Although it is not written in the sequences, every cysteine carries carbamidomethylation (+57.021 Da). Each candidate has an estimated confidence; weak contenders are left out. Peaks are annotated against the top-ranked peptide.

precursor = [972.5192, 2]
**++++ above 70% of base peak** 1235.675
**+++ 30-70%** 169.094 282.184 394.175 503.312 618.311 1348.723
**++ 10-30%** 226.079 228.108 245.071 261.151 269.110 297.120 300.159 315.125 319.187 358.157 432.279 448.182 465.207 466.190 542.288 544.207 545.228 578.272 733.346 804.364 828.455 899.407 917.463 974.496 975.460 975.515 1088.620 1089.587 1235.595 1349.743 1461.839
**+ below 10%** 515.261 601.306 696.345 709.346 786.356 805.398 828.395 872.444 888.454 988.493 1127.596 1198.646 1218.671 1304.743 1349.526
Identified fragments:
mz,ion
432.279,y4
503.312,y5
975.515,y9
1235.675,y11
1348.723,y12
1461.839,y13
315.125,b3
601.306,y6-NH3
226.079,b2-H2O
297.120,b3-H2O
394.175,b4-H2O
465.207,b5-H2O
466.190,b5-NH3
358.157,int IDE
Possible peptides:
1) ENAPAIIFIDEIDAIATK | 90%
PTMs: none
Elemental formula: C88H142N20O29
Calculated mass: 1943.0252 Da
Mass error: -0.7 ppm
Cleavages seen: 7 of 17
Source protein: 26S proteasome regulatory subunit 6B (PSMC4, P43686)
Species: Homo sapiens

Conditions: The sample under study is from Homo sapiens. Peptides were produced with trypsin as the protease. Instrument used: TripleTOF 5600.